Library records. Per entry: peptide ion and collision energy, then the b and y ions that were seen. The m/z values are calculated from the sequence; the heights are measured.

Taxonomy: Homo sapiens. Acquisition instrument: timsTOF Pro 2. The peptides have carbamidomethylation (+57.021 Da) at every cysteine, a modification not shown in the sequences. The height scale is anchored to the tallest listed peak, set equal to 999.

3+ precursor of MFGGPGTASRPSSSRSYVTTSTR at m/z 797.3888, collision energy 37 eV
276.167 518 = y2 / 279.116 313 = b2 / 336.138 578 = b3
393.159 277 = b4 / 414.217 457 = y7^2 / 464.246 855 = y4
481.729 144 = b10^2 / 490.212 156 = b5 / 547.233 313 = b6
565.294 289 = y5 / 579.299 241 = y10^2 / 617.288 265 = b13^2
622.815 518 = y11^2 / 648.281 626 = b7 / 714.857 831 = y13^2
738.854 578 = b15^2 / 782.370 963 = b16^2 / 792.908 349 = y14^2
827.426 144 = y7 / 836.424 144 = y15^2 / 871.943 144 = y16^2
913.436 385 = b18^2 / 914.458 169 = y8 / 962.451 999 = b10
1014.484 325 = b20^2 / 1028.014 144 = y20^2 / 1056.525 445 = y21^2
1058.000 265 = b21^2 / 1108.524 987 = b22^2 / 1146.536 120 = b12

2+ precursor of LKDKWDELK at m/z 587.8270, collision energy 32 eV
260.197 560 = y2 / 357.213 772 = b3 / 485.308 197 = b4
504.266 726 = y4 / 671.388 166 = b5 / 690.346 151 = y5
786.414 999 = b6 / 818.441 848 = y6 / 915.457 530 = b7
933.468 166 = y7 / 1028.541 363 = b8 / 1061.563 318 = y8

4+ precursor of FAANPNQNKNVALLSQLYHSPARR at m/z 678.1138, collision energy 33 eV
564.307 266 = y9^2 / 607.823 266 = y10^2 / 720.907 999 = y12^2
862.981 376 = y15^2 / 927.029 192 = y16^2 / 984.050 101 = y17^2
1105.101 101 = y19^2 / 1153.627 348 = y20^2

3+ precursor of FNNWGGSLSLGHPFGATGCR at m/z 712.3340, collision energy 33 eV
262.119 541 = b2 / 376.162 770 = b3 / 392.171 752 = y3
433.203 779 = y8^2 / 493.219 266 = y4 / 501.732 614 = y9^2
530.243 550 = y10^2 / 562.241 614 = b4 / 586.785 467 = y11^2
619.262 477 = b5 / 621.277 541 = y6 / 630.301 614 = y12^2
635.802 220 = b12^2 / 684.328 559 = b13^2 / 686.843 467 = y13^2
758.870 953 = y15^2 / 768.346 504 = y7 / 787.381 724 = y16^2
865.398 999 = y8 / 872.416 348 = b17^2 / 876.400 257 = b8
880.420 394 = y17^2 / 937.442 742 = y18^2 / 994.463 541 = y19^2
1002.457 92 = y9 / 1059.479 339 = y10 / 1172.563 101 = y11
1259.595 339 = y12 / 1270.596 211 = b12 / 1573.754 376 = y16

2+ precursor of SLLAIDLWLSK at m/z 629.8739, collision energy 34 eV
314.207 560 = b3 / 347.229 950 = y3 / 385.245 292 = b4
498.329 268 = b5 / 533.308 609 = y4 / 646.392 244 = y5
761.419 755 = y6 / 874.503 634 = y7 / 912.519 244 = b8
945.540 536 = y8 / 1058.625 999 = y9